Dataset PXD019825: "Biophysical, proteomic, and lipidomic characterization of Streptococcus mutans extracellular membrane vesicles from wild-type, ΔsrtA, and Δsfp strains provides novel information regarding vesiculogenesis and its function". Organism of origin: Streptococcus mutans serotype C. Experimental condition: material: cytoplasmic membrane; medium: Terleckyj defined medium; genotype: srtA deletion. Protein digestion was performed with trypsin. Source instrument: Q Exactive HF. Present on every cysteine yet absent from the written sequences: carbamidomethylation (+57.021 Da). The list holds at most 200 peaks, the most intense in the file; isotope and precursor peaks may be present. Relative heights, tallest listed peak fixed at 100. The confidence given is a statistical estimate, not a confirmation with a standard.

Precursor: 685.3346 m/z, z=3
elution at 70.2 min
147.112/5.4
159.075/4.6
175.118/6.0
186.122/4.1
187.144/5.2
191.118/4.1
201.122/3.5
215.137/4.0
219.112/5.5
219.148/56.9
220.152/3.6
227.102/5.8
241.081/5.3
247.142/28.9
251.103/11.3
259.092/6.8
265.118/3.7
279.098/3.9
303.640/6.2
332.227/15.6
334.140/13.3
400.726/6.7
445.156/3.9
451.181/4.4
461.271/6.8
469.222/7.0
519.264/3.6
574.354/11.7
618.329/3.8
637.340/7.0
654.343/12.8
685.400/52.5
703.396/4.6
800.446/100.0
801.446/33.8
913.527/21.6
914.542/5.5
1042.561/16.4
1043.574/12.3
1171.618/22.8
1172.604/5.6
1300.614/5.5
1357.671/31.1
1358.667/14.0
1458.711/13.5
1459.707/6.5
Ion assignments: 147.11 = y1 +K, 332.23 = y3 +GK, 461.27 = y4 +E, 574.35 = y5 +L, 703.40 = y6 +E, 800.45 = y7 +P, 400.73 = y7^2+, 913.53 = y8 +L, 1042.56 = y9 +E, 1171.62 = y10 +E, 1357.67 = y12 +GE, 1458.71 = y13 +T, 247.14 = b2 +VF, 219.15 = a2, 159.08 = internal TG, 186.12 = internal GK, 191.12 = internal FA-CO, 219.11 = internal FA, 227.10 = internal PE, 241.08 = internal EE-H2O, 251.10 = internal DY-CO, 259.09 = internal EE, 265.12 = internal YT, 279.10 = internal DY, 334.14 = internal FAD, 445.16 = internal GEEE, 451.18 = internal ADYT, 469.22 = internal EELP, 654.34 = internal PELEGK, 220.15 = a2 iso1, 801.45 = y7 iso1, 1358.67 = y12 iso1, 1459.71 = y13 iso1
ID: VFADYTGEEELPELEGKK
How sure: 99%
Modified residues: none; Calculated monoisotopic mass: 2052.9892 Da; Precursor error: -3.5 ppm; Matched intensity: 80%; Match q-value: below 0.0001; From protein: Phosphoribosylformylglycinamidine cyclo-ligase (purM, Q8DWL1); Species: Streptococcus mutans; Order not shown by the fragments: V1-F2, A3-Y5, G7-E8, G16-K17